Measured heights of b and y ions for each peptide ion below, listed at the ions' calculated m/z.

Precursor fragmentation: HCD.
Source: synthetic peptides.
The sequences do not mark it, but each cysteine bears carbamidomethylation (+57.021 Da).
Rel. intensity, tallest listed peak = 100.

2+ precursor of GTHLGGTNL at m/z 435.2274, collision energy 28
132.102 → 77 [y1]
159.076 → 4 [b2]
246.145 → 18 [y2]
296.135 → 57 [b3]
312.659 → 7 [b7++]
369.680 → 11 [b8++]
404.214 → 34 [y4]
409.219 → 52 [b4]
461.235 → 4 [y5]
466.241 → 29 [b5]
523.262 → 36 [b6]
624.310 → 55 [b7]
738.353 → 100 [b8]

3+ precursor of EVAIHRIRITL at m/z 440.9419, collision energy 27
132.102 → 7 [y1]
229.118 → 3 [b2]
386.264 → 7 [y6++]
454.793 → 61 [y7++]
502.335 → 1 [y4]
511.335 → 27 [y8++]
546.854 → 100 [y9++]
595.362 → 3 [b10++]
596.388 → 8 [y10++]
615.419 → 1 [y5]

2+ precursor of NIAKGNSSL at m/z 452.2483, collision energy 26
132.102 → 16 [y1]
219.134 → 9 [y2]
228.134 → 22 [b2]
299.171 → 3 [b3]
306.166 → 1 [y3]
343.185 → 2 [b7++]
395.227 → 2 [y8++]
477.230 → 2 [y5]
598.331 → 2 [b6]
605.325 → 8 [y6]
676.362 → 100 [y7]
685.363 → 9 [b7]
772.395 → 7 [b8]
789.446 → 3 [y8]

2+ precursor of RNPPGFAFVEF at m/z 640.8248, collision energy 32
166.086 → 42 [y1]
271.151 → 10 [b2]
295.129 → 6 [y2]
335.177 → 5 [b6++]
368.204 → 1 [b3]
370.696 → 16 [b7++]
394.197 → 2 [y3]
444.230 → 7 [b8++]
493.764 → 3 [b9++]
522.278 → 3 [b5]
558.285 → 3 [b10++]
669.347 → 22 [b6]
740.384 → 98 [b7]
887.452 → 100 [b8]
986.521 → 34 [b9]
1010.498 → 3 [y9]
1115.563 → 10 [b10]

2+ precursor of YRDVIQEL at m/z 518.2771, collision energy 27
132.102 → 40 [y1]
261.145 → 10 [y2]
320.172 → 3 [b2]
324.179 → 3 [b5++]
388.208 → 11 [b6++]
389.203 → 5 [y3]
435.199 → 6 [b3]
452.730 → 10 [b7++]
502.287 → 1 [y4]
534.267 → 34 [b4]
647.351 → 97 [b5]
775.410 → 100 [b6]
904.452 → 56 [b7]

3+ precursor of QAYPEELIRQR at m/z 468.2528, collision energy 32
175.119 → 7 [y1]
200.103 → 3 [b2]
303.178 → 2 [y2]
343.227 → 5 [y5++]
363.166 → 1 [b3]
407.748 → 12 [y6++]
472.270 → 18 [y7++]
520.796 → 100 [y8++]
602.328 → 35 [y9++]
637.846 → 10 [y10++]

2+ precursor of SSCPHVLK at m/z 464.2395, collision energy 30
147.113 → 46 [y1]
175.071 → 24 [b2]
260.197 → 17 [y2]
359.265 → 20 [y3]
377.207 → 21 [y6++]
420.723 → 8 [y7++]
496.324 → 29 [y4]
569.214 → 8 [b5]
593.377 → 100 [y5]
668.282 → 18 [b6]
753.408 → 29 [y6]

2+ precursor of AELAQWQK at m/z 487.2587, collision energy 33
147.113 → 58 [y1]
201.087 → 100 [b2]
275.171 → 24 [y2]
314.171 → 12 [b3]
385.208 → 2 [b4]
461.251 → 51 [y3]
589.309 → 30 [y4]
660.346 → 76 [y5]
773.430 → 71 [y6]
902.473 → 6 [y7]

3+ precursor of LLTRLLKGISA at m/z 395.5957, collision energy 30
227.175 → 6 [b2]
290.171 → 1 [y3]
347.193 → 2 [y4]
429.282 → 2 [y8++]
448.308 → 5 [b8++]
475.287 → 8 [y5]
479.806 → 100 [y9++]
484.324 → 15 [b4]
536.348 → 97 [y10++]
588.372 → 2 [y6]
597.408 → 15 [b5]
701.456 → 2 [y7]
710.492 → 7 [b6]
838.587 → 2 [b7]
958.604 → 2 [y9]

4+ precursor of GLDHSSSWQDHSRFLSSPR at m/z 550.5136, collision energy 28
171.113 → 11 [b2]
272.172 → 3 [y2]
286.140 → 5 [b3]
362.865 → 29 [y9+++]
401.207 → 8 [y10+++]
423.199 → 11 [b4]
431.748 → 3 [y7++]
435.691 → 11 [b8++]
443.893 → 5 [y11+++]
446.236 → 16 [y4]
475.264 → 26 [y8++]
498.555 → 5 [b13+++]
499.720 → 5 [b9++]
505.920 → 11 [y12+++]
510.231 → 8 [b5]
534.931 → 11 [y13+++]
543.794 → 76 [y9++]
547.578 → 3 [b14+++]
559.320 → 3 [y5]
563.941 → 13 [y14+++]
585.273 → 5 [b15+++]
592.952 → 37 [y15+++]
597.263 → 5 [b6]
601.307 → 100 [y10++]
638.638 → 24 [y16+++]
665.337 → 66 [y11++]
676.981 → 32 [y17+++]
684.295 → 21 [b7]
758.376 → 8 [y12++]
801.892 → 5 [y13++]
845.408 → 5 [y14++]
870.374 → 8 [b8]
888.924 → 8 [y15++]
1113.460 → 3 [b10]

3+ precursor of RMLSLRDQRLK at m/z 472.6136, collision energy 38
147.113 → 100 [y1]
201.120 → 22 [b3++]
260.197 → 20 [y2]
288.149 → 23 [b2]
379.229 → 28 [b6++]
401.233 → 35 [b3]
436.742 → 89 [b7++]
488.265 → 71 [b4]
500.771 → 38 [b8++]
544.357 → 61 [y4]
564.846 → 18 [y9++]
601.349 → 32 [b5]
630.366 → 27 [y10++]
635.364 → 22 [b10++]
815.485 → 12 [y6]

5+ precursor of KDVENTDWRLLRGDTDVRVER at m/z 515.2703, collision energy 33
175.119 → 6 [y1]
329.703 → 100 [y5++]
403.230 → 2 [y3]
437.741 → 2 [y7++]
590.996 → 1 [y14+++]
638.982 → 4 [b16+++]
802.358 → 3 [b7]